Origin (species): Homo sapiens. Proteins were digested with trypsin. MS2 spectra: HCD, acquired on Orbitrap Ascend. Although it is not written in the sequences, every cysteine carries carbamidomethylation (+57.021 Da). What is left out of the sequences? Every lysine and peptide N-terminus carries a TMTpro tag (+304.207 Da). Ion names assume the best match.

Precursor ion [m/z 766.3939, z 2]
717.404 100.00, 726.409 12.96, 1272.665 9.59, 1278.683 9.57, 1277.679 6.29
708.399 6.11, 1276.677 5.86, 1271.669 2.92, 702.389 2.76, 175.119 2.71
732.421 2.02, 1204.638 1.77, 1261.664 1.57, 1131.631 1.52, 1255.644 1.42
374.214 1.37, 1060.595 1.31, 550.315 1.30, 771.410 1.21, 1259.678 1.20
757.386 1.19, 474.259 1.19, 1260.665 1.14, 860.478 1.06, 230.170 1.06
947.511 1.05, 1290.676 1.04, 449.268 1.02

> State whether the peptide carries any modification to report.
Yes, it carries phosphorylation on S5.

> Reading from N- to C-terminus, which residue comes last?
R (arginine).

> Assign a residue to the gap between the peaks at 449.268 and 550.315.
The gap is 101.047, which matches threonine (T), residue mass 101.048.

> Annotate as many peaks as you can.
ion	m/z
y1	175.119
y3	374.214
b2	449.268
b3	550.315
y6	702.389
precursor-98^2	717.404
b5-98	732.421
precursor-18^2	757.386
y7-98	771.410
b6-98	860.478
b7-98	947.511
b8-98	1060.595
b9-98	1131.631

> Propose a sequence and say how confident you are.
GSTIS(+79.97)QSLAQR [98%]

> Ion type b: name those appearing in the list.
b2 and b3.